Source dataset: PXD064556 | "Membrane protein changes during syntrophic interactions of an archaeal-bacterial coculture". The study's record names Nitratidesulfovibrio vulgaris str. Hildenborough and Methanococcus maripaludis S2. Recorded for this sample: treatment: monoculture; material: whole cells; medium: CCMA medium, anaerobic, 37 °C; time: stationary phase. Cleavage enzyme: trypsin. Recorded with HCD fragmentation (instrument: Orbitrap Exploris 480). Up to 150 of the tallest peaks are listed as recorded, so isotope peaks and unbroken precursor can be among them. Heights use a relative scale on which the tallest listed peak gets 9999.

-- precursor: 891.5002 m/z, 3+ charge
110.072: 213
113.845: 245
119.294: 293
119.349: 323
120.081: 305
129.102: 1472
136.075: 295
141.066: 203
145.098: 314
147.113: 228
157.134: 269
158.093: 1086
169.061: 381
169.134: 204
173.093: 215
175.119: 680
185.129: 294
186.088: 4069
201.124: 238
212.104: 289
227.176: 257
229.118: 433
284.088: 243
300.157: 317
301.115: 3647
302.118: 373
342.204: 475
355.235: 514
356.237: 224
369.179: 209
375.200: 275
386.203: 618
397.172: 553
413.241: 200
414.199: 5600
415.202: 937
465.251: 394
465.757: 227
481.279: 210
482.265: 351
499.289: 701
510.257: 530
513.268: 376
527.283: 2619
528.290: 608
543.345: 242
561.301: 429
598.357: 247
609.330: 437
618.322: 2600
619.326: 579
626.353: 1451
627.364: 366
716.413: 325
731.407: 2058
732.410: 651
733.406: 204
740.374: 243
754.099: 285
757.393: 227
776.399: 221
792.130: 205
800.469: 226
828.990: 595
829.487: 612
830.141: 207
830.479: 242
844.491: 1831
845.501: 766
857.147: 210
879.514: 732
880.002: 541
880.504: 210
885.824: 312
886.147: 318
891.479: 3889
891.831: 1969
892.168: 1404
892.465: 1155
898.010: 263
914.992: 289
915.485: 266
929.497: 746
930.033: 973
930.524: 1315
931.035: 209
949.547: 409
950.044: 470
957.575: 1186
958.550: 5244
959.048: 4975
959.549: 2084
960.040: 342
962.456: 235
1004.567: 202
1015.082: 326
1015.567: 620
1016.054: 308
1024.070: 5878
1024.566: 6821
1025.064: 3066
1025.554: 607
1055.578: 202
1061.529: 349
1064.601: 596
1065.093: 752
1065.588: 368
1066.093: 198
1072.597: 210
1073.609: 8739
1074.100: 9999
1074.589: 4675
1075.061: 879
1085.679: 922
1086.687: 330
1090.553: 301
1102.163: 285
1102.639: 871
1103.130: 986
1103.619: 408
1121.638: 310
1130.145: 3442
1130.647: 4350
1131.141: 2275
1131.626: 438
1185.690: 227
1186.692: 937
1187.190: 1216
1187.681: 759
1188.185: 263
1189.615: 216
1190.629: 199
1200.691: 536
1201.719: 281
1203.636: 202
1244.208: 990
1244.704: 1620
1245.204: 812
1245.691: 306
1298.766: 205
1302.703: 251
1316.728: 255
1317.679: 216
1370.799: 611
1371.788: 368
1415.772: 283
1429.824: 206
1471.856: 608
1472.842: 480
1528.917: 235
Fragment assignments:
- a2, 158.09
- b2-NH3, 169.06
- y1, 175.12
- b2, 186.09
- int. DL-CO, 201.12
- int. LI, 227.18
- int. DL, 229.12
- b3-NH3, 284.09
- int. ADL, 300.16
- b3, 301.12
- b3 iso1, 302.12
- int. DLI, 342.20
- y3, 375.20
- a4, 386.20
- b4-NH3, 397.17
- int. ADLI, 413.24
- b4, 414.20
- b4 iso1, 415.20
- a5, 499.29
- b5-NH3, 510.26
- b5, 527.28
- b5 iso1, 528.29
- y10^2, 543.35
- y5, 561.30
- a6, 598.36
- b6-NH3, 609.33
- y6, 618.32
- y6 iso1, 619.33
- b6, 626.35
- y7, 731.41
- y7 iso1, 732.41
- b7-NH3, 740.37
- b7, 757.39
- y15^2, 800.47
- y16^2, 828.99
- y16^2 iso1, 829.49
- y8, 844.49
- y8 iso1, 845.50
- y17^2, 879.51
- prec-NH3^3, 885.82
- b18^2, 914.99
- y18^2, 930.03
- y19-H2O^2, 949.55
- y19-H2O^2 iso1, 950.04
- y9, 957.58
- y19^2, 958.55
- y19^2 iso1, 959.05
- y19^2 iso2, 959.55
- y20^2, 1024.07
- y20^2 iso1, 1024.57
- y20^2 iso2, 1025.06
- y21-H2O^2, 1064.60
- y21^2, 1073.61
- y10, 1085.68
- y10 iso1, 1086.69
- y22-NH3^2, 1121.64
- y22^2, 1130.15
- y22^2 iso1, 1130.65
- y22^2 iso2, 1131.14
- y23^2, 1186.69
- y23^2 iso1, 1187.19
- y11, 1200.69
- y24^2, 1244.21
- y24^2 iso1, 1244.70
- y24^2 iso2, 1245.20
- y13, 1370.80
- y14, 1471.86
Call: NADLIVMGTTGKTGLDKLLLGSVAER (prob. 99%)
Modified residues: none
Molecular formula: C115H202N32O38S
Precursor error: +7.8 ppm
Share of listed intensity explained: 66%
Backbone bonds with an ion: 21 of 25
Protein match: Universal stress protein (Usp) (MMP0585, Q6LZN9)
Position in protein: 104-129
Species: Methanococcus maripaludis